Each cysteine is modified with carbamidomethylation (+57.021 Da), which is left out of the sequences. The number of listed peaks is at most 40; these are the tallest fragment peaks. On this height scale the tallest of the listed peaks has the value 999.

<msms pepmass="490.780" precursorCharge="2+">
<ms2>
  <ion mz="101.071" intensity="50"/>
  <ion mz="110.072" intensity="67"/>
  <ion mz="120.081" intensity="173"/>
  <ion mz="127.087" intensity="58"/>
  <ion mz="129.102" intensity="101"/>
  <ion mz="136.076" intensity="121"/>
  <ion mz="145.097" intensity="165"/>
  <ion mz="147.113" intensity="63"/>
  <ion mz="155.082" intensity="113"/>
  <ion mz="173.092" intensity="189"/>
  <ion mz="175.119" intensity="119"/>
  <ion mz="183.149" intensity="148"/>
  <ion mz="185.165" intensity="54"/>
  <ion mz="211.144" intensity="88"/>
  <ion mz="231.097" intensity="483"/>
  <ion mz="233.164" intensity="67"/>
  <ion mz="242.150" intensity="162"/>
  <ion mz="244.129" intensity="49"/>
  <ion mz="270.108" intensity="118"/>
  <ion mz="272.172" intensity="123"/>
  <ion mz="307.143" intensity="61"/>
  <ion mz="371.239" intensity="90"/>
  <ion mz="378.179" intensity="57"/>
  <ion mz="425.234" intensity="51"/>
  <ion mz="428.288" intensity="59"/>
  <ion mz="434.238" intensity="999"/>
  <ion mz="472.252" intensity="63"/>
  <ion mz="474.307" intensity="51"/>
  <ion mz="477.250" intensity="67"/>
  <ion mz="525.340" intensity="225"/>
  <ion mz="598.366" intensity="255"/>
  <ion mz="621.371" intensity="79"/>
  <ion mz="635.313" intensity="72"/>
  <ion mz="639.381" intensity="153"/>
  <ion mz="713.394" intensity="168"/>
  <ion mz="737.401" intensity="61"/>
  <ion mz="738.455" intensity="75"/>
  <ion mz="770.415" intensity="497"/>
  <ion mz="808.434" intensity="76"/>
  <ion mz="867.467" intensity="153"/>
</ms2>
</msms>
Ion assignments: y1 +R = 175.119 | y2 +P = 272.172 | y3 +V = 371.239 | y6 +GGI = 598.366 | y7 +D = 713.394 | y8 +G = 770.415 | y9 +P = 867.467 | y9^2 = 434.238 | b2 +LP = 211.144 | y9-18^2 = 425.234 | a2 = 183.149 | int PG-28 = 127.087 | int PG = 155.082 | int PGD = 270.108
Interpretation: LPGDGGIVPR
Estimated probability: 99%
Not ruled out: n/a
Modified residues: none
Molecular formula: C43H73N13O13
Calculated monoisotopic mass: 979.5451 Da
Explained intensity: 51%
Bonds covered: 7 of 9
Protein: Hsp33 family protein (C7S16_1307, A0AAW9D692)
Taxon: Burkholderia thailandensis
Precursor neutral mass: 979.545 Da
Stretches of unproven order: G5-I7

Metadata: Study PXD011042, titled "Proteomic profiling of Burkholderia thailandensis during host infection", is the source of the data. Species listed for the study: Homo sapiens and Burkholderia thailandensis. Recorded for this sample: extract: total lysate (input); fraction: gel band 9. Protein digestion was performed with trypsin. Mass spectrometer used: Q Exactive.